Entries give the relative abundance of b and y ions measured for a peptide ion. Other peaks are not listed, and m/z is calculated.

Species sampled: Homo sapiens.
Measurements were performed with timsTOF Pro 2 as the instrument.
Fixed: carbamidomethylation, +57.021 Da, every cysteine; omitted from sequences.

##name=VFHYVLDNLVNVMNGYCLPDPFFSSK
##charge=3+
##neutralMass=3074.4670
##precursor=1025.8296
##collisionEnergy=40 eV
234.1448; 45% [y2]
321.1768; 10% [y3]
384.2030; 43% [b3]
468.2453; 44% [y4]
494.7480; 35% [b8(2+)]
519.2687; 30% [y9(2+)]
547.2664; 16% [b4]
551.2900; 75% [b9(2+)]
599.2841; 28% [y10(2+)]
600.8242; 78% [b10(2+)]
646.3348; 22% [b5]
657.8457; 50% [b11(2+)]
680.8157; 24% [y11(2+)]
707.3799; 49% [b12(2+)]
709.3265; 22% [y12(2+)]
712.3665; 39% [y6]
759.4188; 25% [b6]
766.3480; 39% [y13(2+)]
772.9001; 46% [b13(2+)]
827.3934; 3% [y7]
829.9216; 19% [b14(2+)]
831.8682; 60% [y14(2+)]
858.4323; 23% [b15(2+)]
874.4457; 15% [b7]
881.4024; 30% [y15(2+)]
924.4462; 100% [y8]
938.4238; 32% [y16(2+)]
939.9640; 51% [b16(2+)]
988.4887; 18% [b8]
1019.9793; 29% [b17(2+)]
1037.5303; 35% [y9]
1076.5214; 35% [b18(2+)]
1101.5728; 26% [b9]
1159.0350; 4% [y20(2+)]
1182.5612; 18% [b20(2+)]
1197.5609; 29% [y10]
1200.6411; 24% [b10]
1265.1112; 26% [y22(2+)]
1304.6218; 65% [b22(2+)]
1314.6841; 15% [b11]
1360.6241; 13% [y11]
1378.1560; 30% [b23(2+)]
1413.7526; 15% [b12]
1417.6456; 18% [y12]
1531.6886; 11% [y13]

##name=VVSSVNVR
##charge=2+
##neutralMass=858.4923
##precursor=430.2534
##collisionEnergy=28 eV
388.2303; 35% [y3]
487.2987; 32% [y4]
574.3307; 37% [y5]
661.3628; 100% [y6]
760.4312; 23% [y7]

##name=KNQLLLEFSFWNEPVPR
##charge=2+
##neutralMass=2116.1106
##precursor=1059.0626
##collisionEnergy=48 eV
468.2929; 61% [y4]
484.2878; 55% [b4]
597.3355; 48% [y5]
597.3719; 55% [b5]
710.4559; 100% [b6]
711.3784; 57% [y6]
839.4985; 80% [b7]
897.4577; 44% [y7]
986.5670; 58% [b8]
1044.5261; 35% [y8]
1073.5990; 17% [b9]
1131.5582; 37% [y9]
1278.6266; 41% [y10]
1520.7533; 55% [y12]
1520.7897; 37% [b12]

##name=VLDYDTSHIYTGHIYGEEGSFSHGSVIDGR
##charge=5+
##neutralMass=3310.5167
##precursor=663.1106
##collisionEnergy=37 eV
328.1867; 74% [b3]
347.1674; 23% [y3]
460.2514; 72% [y4]
464.2358; 72% [y9(2+)]
537.7700; 79% [y10(2+)]
559.3198; 35% [y5]
581.2860; 43% [y11(2+)]
609.7968; 55% [y12(2+)]
646.3519; 34% [y6]
654.8090; 49% [b11(2+)]
703.3734; 100% [y7]
738.8393; 60% [y14(2+)]
767.3500; 62% [y15(2+)]
808.3912; 54% [b14(2+)]
840.4323; 52% [y8]
848.8817; 65% [y16(2+)]
905.4238; 91% [y17(2+)]
927.4643; 40% [y9]
973.9532; 35% [y18(2+)]
1074.5327; 27% [y10]
1134.5194; 31% [y21(2+)]
1161.5647; 49% [y11]
1218.5862; 5% [y12]
1533.6929; 26% [y15]

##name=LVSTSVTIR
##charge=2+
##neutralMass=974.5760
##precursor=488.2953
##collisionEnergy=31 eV
389.2507; 2% [y3]
401.2395; 5% [b4]
488.3191; 10% [y4]
575.3511; 17% [y5]
676.3988; 13% [y6]
763.4308; 100% [y7]
862.4993; 20% [y8]

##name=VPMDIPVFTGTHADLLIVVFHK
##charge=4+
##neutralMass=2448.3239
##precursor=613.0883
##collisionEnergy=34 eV
284.1717; 35% [y2]
428.2762; 32% [y7(2+)]
431.2401; 47% [y3]
443.1959; 55% [b4]
530.3085; 48% [y4]
556.2800; 36% [b5]
629.3770; 100% [y5]
646.3797; 72% [y11(2+)]
653.3327; 30% [b6]
696.9036; 42% [y12(2+)]
725.4142; 25% [y13(2+)]
741.3583; 41% [b14(2+)]
742.4610; 52% [y6]
752.4011; 44% [b7]
775.9381; 32% [y14(2+)]
797.9003; 15% [b15(2+)]
849.4723; 36% [y15(2+)]
855.5451; 23% [y7]
899.0065; 22% [y16(2+)]
899.4695; 17% [b8]
968.6292; 20% [y8]
1154.6932; 16% [y10]
1158.5863; 23% [b11]

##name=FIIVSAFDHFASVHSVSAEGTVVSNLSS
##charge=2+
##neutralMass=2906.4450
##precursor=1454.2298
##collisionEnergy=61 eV
473.3122; 71% [b4]
560.3442; 72% [b5]
705.3777; 88% [y7]
806.4254; 61% [y8]
863.4469; 81% [y9]
893.4767; 9% [b8]
992.4895; 68% [y10]
1030.5356; 78% [b9]
1063.5266; 62% [y11]
1248.6411; 63% [b11]
1249.6271; 57% [y13]
1335.6732; 73% [b12]
1336.6591; 83% [y14]
1473.7180; 9% [y15]
1572.7864; 9% [y16]
1659.8184; 100% [y17]

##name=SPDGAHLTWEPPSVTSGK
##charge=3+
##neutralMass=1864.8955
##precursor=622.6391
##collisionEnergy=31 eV
338.1872; 24% [y7(2+)]
357.1405; 15% [b4]
386.7136; 25% [y8(2+)]
392.2140; 15% [y4]
451.2349; 23% [y9(2+)]
483.2274; 29% [b9(2+)]
491.2824; 27% [y5]
547.7487; 46% [b10(2+)]
565.2365; 14% [b6]
578.3144; 17% [y6]
594.7984; 21% [y11(2+)]
596.2751; 20% [b11(2+)]
644.8015; 21% [b12(2+)]
675.3672; 100% [y7]
678.3206; 16% [b7]
772.4199; 60% [y8]
779.3682; 25% [b8]
841.4127; 30% [y16(2+)]
889.9390; 17% [y17(2+)]
901.4625; 36% [y9]
965.4476; 16% [b9]
1087.5419; 21% [y10]
1094.4901; 39% [b10]
1188.5895; 8% [y11]
1301.6736; 5% [y12]

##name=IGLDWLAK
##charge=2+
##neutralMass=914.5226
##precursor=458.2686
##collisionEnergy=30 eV
399.2238; 47% [b4]
517.3133; 54% [y4]
585.3031; 49% [b5]
769.4243; 7% [b7]
802.4457; 100% [y7]

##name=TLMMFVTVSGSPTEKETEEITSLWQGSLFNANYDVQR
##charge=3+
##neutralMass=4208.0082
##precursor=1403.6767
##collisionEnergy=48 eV
303.1775; 91% [y2]
402.2459; 85% [y3]
517.2729; 46% [y4]
680.3362; 73% [y5]
723.3568; 50% [b6]
794.3792; 33% [y6]
849.4052; 36% [y14(2+)]
865.4163; 47% [y7]
905.9472; 100% [y15(2+)]
923.4729; 32% [b8]
949.4632; 48% [y16(2+)]
979.4592; 70% [y8]
999.9871; 79% [y17(2+)]
1049.4896; 53% [b19(2+)]
1067.5264; 44% [b10]
1106.0316; 63% [b20(2+)]
1126.5276; 39% [y9]
1156.5554; 29% [b21(2+)]
1200.0714; 64% [b22(2+)]
1239.6117; 36% [y10]
1256.6135; 40% [b23(2+)]
1349.6532; 57% [b24(2+)]
1383.6652; 58% [y12]
1413.6825; 41% [b25(2+)]
1442.1932; 47% [b26(2+)]
1511.7238; 59% [y13]
1615.7854; 15% [b29(2+)]
1697.8031; 33% [y14]

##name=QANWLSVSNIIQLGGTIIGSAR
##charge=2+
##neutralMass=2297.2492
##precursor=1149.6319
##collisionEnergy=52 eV
333.1881; 85% [y3]
390.2096; 67% [y4]
500.2252; 39% [b4]
503.2936; 73% [y5]
613.3093; 100% [b5]
616.3777; 43% [y6]
700.3413; 55% [b6]
774.4468; 21% [y8]
799.4097; 92% [b7]
831.4683; 78% [y9]
886.4418; 35% [b8]
944.5524; 53% [y10]
1072.6110; 54% [y11]
1113.5687; 57% [b10]
1185.6949; 44% [y12]
1226.6528; 31% [b11]
1298.7791; 36% [y13]
1354.7114; 59% [b12]
1412.8220; 35% [y14]
1467.7954; 36% [b13]
1499.8540; 50% [y15]
1598.9225; 35% [y16]
1685.9545; 52% [y17]